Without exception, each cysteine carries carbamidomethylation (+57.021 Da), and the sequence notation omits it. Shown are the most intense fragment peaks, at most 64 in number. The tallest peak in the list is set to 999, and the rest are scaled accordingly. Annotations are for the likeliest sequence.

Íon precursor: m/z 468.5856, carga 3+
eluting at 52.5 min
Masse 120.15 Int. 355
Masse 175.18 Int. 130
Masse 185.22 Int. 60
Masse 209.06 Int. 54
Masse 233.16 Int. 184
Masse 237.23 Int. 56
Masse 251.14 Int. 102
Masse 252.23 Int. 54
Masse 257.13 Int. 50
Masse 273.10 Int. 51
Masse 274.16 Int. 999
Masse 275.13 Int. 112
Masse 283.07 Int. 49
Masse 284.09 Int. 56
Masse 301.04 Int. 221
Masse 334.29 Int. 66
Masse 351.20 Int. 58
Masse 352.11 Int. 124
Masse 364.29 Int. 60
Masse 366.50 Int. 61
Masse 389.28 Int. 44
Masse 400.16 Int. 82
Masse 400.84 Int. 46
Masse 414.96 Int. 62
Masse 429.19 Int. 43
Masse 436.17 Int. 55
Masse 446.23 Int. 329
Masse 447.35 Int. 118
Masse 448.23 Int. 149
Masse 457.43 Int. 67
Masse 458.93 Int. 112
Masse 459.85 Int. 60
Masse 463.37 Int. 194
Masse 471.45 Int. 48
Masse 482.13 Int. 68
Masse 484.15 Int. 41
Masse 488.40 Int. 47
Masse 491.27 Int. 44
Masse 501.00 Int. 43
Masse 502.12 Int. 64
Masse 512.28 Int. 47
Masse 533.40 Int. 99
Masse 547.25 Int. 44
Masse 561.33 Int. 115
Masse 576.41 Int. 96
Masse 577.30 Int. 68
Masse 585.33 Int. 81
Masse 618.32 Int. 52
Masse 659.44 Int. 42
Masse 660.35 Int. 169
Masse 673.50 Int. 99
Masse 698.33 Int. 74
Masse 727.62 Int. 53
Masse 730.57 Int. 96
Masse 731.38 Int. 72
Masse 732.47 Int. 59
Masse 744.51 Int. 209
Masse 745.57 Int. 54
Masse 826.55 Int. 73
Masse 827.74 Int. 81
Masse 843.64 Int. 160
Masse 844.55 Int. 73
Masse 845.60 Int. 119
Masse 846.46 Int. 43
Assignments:
175.18 → y1+ +R
274.16 → y2+ +V
389.28 → y3+ +D
446.23 → y4+ +G
673.50 → y6+ +NI
744.51 → y7+ +A
843.64 → y8+ +V
561.33 → b4+
660.35 → b5+ +V
366.50 → b6++ +A
845.60 → b7+ +N
233.16 → a2+
533.40 → a4+
120.15 → immonium F
447.35 → y4+ 13C
745.57 → y7+ 13C
844.55 → y8+ 13C
846.46 → b7+ 13C
Interpretation: LFYHVANIGDVR, 0.99
Elemental formula: C65H98N18O17 | Calculated monoisotopic mass: 1402.7357 Da | Error: -0.5 ppm | Bond coverage: 8 of 11 | Residues whose order the peaks leave open: L1-H4

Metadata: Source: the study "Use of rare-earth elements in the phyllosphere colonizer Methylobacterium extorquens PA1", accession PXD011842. The sample analysed here came from Methylorubrum extorquens PA1. The sample: strain: PA1; material: bacterial cells; setting: in planta (Arabidopsis thaliana phyllosphere). Digestion: trypsin. The spectra come from Orbitrap Fusion, and fragmentation was by HCD. Fragment masses are of low resolution, good to about 0.5 m/z.